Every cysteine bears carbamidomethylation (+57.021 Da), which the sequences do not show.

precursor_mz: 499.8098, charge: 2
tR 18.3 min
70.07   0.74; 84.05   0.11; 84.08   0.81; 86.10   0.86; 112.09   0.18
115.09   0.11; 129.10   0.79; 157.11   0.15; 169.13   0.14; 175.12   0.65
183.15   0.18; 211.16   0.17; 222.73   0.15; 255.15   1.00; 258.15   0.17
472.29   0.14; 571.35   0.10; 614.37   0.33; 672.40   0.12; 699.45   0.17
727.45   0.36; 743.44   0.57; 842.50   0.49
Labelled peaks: Imm-P = 70.07, Imm-L/I = 86.10, Imm-R-NH3 = 112.09, y1-H2O = 157.11, y1 = 175.12, y2-NH3 = 255.15, y4 = 472.29, y5 = 571.35, b6 = 614.37, y6 = 672.40, a7 = 699.45, b7 = 727.45, y7 = 743.44, y8 = 842.50
Potential peptides:
1) RVATVSLPR [high, 99%]
Modified residues: none | Calculated monoisotopic mass: 997.6033 Da | Precursor error: +1.8 ppm | Share of listed intensity explained: 69% | Cleavages seen: 8 of 8 | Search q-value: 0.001 | Source protein: Trypsin (P00761) | Protein positions: 107-115 | Observed mass: 997.605 Da | Cleavage: one end was not made by the enzyme | Residues whose order the peaks leave open: none

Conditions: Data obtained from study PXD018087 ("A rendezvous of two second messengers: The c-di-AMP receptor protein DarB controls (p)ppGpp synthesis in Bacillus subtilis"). Derived from Bacillus subtilis subsp. subtilis str. 168. Sample conditions: strain: 168; material: affinity pull-down eluate; extract: SDS-PAGE gel band, in-gel trypsin digest. The digesting enzyme was trypsin. Spectra were acquired by HCD fragmentation.